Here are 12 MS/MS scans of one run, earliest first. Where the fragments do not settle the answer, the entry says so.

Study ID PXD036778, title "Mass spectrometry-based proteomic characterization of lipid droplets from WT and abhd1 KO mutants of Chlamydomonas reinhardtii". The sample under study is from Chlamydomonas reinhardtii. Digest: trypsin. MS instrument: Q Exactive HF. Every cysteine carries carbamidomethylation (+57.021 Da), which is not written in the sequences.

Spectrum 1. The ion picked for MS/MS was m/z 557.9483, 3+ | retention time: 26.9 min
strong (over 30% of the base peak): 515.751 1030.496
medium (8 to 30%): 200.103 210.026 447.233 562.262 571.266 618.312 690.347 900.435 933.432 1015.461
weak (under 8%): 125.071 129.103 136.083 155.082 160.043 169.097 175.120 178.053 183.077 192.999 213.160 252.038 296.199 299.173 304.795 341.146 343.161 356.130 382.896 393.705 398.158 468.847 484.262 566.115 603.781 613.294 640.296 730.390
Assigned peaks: y(1) +R (175.120); y(4) +SAN (447.233); y(5) +N(+0.98) (562.262); y(10) (1030.496); y(10)²⁺ (515.751); b(2) +AQ (200.103); b(3) +V (299.173); y(11)-H2O²⁺ (571.266); b(2)-NH3 (183.077); int(PG) (155.082); int(VL) (213.160); int(PGAD) (341.146)
Best match: AQVLTEPGADKN(+0.98)SANR (95%)
Precursor mass error: +0.4 ppm
Precursor neutral mass: 1670.823 Da
Order not shown by the fragments: A1-Q2, L4-E6, P7-K11, S13-N15

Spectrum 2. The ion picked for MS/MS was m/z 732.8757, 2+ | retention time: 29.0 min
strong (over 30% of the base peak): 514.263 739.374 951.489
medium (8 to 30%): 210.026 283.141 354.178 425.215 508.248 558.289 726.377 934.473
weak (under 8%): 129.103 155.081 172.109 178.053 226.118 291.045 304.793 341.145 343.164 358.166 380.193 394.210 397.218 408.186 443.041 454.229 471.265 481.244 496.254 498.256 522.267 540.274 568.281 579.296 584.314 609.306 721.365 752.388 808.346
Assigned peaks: y(6) (514.263); y(9) +PGA (739.374); b(3) +IN(+0.98)N (343.164); b(5) +KS (558.289); b(7) +PA (726.377); b(10) +PGA (951.489); y(7)-NH3 (568.281); b(4)-NH3 (454.229); b(5)-H2O (540.274); b(10)-NH3 (934.473); int(PG) (155.081); int(APG) (226.118); int(PGQ) (283.141); int(APGQ) (354.178); int(PGAPG) (380.193); int(PAPGA) (394.210); int(PGQAA) (425.215)
Best match: IN(+0.98)NKSPAPGAPGQAAA (50%); else INN(+0.98)KSPAPGAPGQAAA (35%)
Precursor neutral mass: 1463.737 Da

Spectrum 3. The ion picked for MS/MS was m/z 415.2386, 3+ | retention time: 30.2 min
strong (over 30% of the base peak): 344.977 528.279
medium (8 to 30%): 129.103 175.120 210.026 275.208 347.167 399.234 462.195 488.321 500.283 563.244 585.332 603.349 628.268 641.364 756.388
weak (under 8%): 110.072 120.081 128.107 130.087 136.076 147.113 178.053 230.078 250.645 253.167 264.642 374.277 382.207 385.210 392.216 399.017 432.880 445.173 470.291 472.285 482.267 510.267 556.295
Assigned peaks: y(1) +K (147.113); y(2) +K (275.208); y(3) +V (374.277); y(4) +N (488.321); y(5) +D (603.349); b(3) +(+42.01)-LRS (399.234); b(4) +E (528.279); b(4)²⁺ (264.642); b(5) +I (641.364); b(6) +D (756.388); y(1)-H2O (129.103); y(1)-NH3 (130.087); y(5)-H2O (585.332); b(3)-NH3 (382.207); b(4)-H2O (510.267); a(1) (128.107); a(4) (500.283); int(DN) (230.078)
Best match: (+42.01)-LRSEIDNVKK (85%)
Precursor mass error: +0.6 ppm
Precursor neutral mass: 1242.694 Da
Order not shown by the fragments: L1-S3

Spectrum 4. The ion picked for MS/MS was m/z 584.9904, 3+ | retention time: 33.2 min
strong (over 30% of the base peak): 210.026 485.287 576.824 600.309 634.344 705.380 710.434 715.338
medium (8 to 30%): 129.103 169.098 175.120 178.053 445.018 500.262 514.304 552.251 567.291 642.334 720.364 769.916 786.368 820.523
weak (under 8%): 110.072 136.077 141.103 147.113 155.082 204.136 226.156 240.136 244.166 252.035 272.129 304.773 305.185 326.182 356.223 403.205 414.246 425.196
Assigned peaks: y(1) +R (175.120); y(4) +APA (414.246); y(5) +A (485.287); y(6) +D (600.309); y(7) +D (715.338); y(8) +A (786.368); y(15)²⁺ (769.916); b(11)²⁺ (576.824); b(12)²⁺ +D (634.344); b(14)²⁺ +AA (705.380); y(3)-NH3 (326.182); b(8)-NH3 (820.523); int(AP-CO) (141.103); int(AP) (169.098); int(AAP) (240.136)
Best match: GRVVVRVAEADDAAPAR via the M+1 peak (99%)
Precursor neutral mass: 1751.949 Da (M+1 peak)
Order not shown by the fragments: G1-R2, V3-E9, P15-A16

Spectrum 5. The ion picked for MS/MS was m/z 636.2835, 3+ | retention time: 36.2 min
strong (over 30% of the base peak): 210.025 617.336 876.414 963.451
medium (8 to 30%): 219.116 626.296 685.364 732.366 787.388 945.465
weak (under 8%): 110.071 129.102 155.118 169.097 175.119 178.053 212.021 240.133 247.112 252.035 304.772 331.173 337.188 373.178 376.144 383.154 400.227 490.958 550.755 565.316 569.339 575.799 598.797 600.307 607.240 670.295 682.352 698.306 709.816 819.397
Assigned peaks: y(1) +R (175.119); y(6) (617.336); y(7) +N(+0.98) (732.366); y(8) +S (819.397); y(9) +G (876.414); y(10) +S (963.451); y(11)²⁺ +H (550.755); b(2) +M(+15.99)V (247.112); y(6)-NH3 (600.307); a(2) (219.116); H immonium (110.071)
Best match: M(+15.99)VSGVEMGHSGSN(+0.98)GGLTNR (80%); else MVSGVEM(+15.99)GHSGSN(+0.98)GGLTNR (5%)
Precursor neutral mass: 1905.829 Da

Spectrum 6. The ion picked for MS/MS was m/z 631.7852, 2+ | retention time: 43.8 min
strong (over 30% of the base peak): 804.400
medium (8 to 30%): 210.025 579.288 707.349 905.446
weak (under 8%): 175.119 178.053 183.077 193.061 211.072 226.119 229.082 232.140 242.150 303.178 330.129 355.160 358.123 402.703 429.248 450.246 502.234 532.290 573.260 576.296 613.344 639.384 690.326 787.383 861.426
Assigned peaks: y(1) +R (175.119); y(2) +G (232.140); y(3) +A (303.178); y(4) +F (450.246); y(5) +E (579.288); y(6) +Q (707.349); y(7) +P (804.400); y(7)²⁺ (402.703); y(8) +T (905.446); b(2) +(+42.01)-EG (229.082); b(3) +E (358.123); y(6)-NH3 (690.326); b(2)-H2O (211.072); a(3) (330.129); int(PQ) (226.119); int(PQE) (355.160)
Best match: (+42.01)-EGETPQEFAGR (85%)
Precursor mass error: -1.3 ppm
Precursor neutral mass: 1261.556 Da
Order not shown by the fragments: E1-G2

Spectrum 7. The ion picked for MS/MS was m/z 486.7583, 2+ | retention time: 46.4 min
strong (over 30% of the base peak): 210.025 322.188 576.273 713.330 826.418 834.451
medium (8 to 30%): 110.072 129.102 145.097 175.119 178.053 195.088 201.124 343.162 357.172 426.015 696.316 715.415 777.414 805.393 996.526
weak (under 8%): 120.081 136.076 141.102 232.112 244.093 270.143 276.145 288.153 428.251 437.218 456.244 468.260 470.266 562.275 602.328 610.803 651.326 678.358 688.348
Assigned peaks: y(1) +R (175.119); y(2) +F (322.188); y(3) +D (437.218); y(5) +QL (678.358); y(7) +GV (834.451); b(2) +HG (195.088); b(3)-H2O (276.145); int(VQLD) (456.244); H immonium (110.072); F immonium (120.081)
Best match: HGVQLDFR via the M+1 peak (99%)
Precursor neutral mass: 971.502 Da (M+1 peak)
Order not shown by the fragments: Q4-L5

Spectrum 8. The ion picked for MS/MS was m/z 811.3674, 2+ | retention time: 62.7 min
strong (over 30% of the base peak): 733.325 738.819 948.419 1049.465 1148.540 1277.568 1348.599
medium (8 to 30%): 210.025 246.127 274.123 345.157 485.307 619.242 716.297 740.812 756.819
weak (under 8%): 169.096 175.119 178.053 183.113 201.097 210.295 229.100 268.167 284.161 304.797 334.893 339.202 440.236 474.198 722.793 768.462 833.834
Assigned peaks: y(1) +R (175.119); y(5) (733.325); y(7) +NT (948.419); y(8) +T (1049.465); y(9) +V (1148.540); y(10) +E (1277.568); y(11) +A (1348.599); b(2) +CI (274.123); b(3) +A (345.157); b(4) +E (474.198); y(4)-NH3 (619.242); y(5)-NH3 (716.297); a(2) (246.127)
Best match: CIAEVTNTPW(+31.99)NER (85%)
Precursor mass error: +0.0 ppm
Precursor neutral mass: 1620.720 Da
Order not shown by the fragments: C1-I2, N7-T8, P9-E12

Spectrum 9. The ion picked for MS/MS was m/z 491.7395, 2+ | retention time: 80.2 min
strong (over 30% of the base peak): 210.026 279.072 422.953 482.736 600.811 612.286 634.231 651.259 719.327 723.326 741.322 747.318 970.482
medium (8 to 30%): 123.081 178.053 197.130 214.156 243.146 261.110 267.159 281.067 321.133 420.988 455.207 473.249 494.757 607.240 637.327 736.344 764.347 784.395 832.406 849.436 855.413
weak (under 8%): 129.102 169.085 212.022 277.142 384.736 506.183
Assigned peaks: y(5) (612.286); y(6) +E (741.322); b(5) (651.259); b(6) +L (764.347); y(6)-H2O (723.326); b(5)-NH3 (634.231); b(6)-NH3 (747.318); a(2) (214.156); a(6) (736.344); p-H2O²⁺ (482.736)
Best match: QLEEELLS, carrying a sodium ion in place of a proton (+21.982 Da) at an undetermined site (90%)
Precursor neutral mass: 981.464 Da

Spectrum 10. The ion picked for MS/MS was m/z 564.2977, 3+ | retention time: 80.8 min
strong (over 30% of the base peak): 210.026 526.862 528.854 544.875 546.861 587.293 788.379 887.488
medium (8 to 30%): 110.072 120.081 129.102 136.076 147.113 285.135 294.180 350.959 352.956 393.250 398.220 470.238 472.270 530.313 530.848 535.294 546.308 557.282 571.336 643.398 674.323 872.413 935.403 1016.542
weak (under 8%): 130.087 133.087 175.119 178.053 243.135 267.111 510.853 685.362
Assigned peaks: y(1) +K (147.113); y(3) +FV (393.250); y(4) +H (530.313); y(5) +I (643.398); b(3) +RLW(+15.99) (472.270); b(4) +D (587.293); b(5) +S (674.323); b(6) +N (788.379); b(7) +M(+15.99) (935.403); y(1)-H2O (129.102); y(1)-NH3 (130.087); int(IHF) (398.220); H immonium (110.072); F immonium (120.081)
Best match: RLW(+15.99)DSNM(+15.99)LIHFVK (70%)
Precursor neutral mass: 1689.871 Da

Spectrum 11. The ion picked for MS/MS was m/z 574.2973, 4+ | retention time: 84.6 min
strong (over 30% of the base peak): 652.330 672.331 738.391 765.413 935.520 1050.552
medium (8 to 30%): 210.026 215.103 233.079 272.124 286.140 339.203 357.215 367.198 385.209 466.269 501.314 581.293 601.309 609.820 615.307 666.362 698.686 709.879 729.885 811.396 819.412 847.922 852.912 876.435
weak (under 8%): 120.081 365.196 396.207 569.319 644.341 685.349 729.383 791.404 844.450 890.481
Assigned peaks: y(4) (501.314); y(10)²⁺ (609.820); y(11)²⁺ +L (666.362); y(12)²⁺ +S (709.879); y(13)²⁺ +G (738.391); y(18)³⁺ (698.686); b(5) (615.307); b(6) +G (672.331); b(14)²⁺ (811.396); y(10)-NH3²⁺ (601.309); y(13)-H2O²⁺ (729.383); y(13)-NH3²⁺ (729.885); b(15)-H2O²⁺ (852.912); a(6) (644.341); F immonium (120.081)
Best match: TVREEGFGSLW(+31.99)RGNTANVIR (85%)
Precursor mass error: +1.6 ppm
Precursor neutral mass: 2293.160 Da
Order not shown by the fragments: T1-V2, R3-E5, W11-N14, T15-A16, N17-R20

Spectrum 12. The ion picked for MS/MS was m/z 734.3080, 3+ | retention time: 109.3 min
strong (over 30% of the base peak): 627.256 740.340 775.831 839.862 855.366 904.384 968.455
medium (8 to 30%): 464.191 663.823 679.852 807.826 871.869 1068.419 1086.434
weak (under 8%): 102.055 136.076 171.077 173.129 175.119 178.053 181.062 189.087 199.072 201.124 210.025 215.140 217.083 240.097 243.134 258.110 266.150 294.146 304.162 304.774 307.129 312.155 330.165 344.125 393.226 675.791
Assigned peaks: y(1) +R (175.119); y(2) +E (304.162); y(3) +C (464.191); y(4) +Y (627.256); y(5) +L (740.340); y(6) +D (855.366); y(7) +L (968.455); y(12)²⁺ (807.826); y(13)²⁺ +Q (871.869); b(2) +ES (217.083); b(3) +L (330.165); b(9) (1086.434); y(12)-CH4SO²⁺ (775.831); y(13)-CH4SO²⁺ (839.862); b(2)-H2O (199.072); b(3)-H2O (312.155); b(9)-H2O (1068.419); a(1) (102.055); a(2) (189.087); int(SL-CO) (173.129); int(SL) (201.124); int(LE-CO) (215.140); int(EQ-H2O) (240.097); int(LE) (243.134); int(EQ) (258.110); Y immonium (136.076)
Best match: ESLEQAEYNM(+15.99)LDLYCER + a sodium ion in place of a proton (+21.982 Da) (site open) (90%)
Precursor neutral mass: 2199.902 Da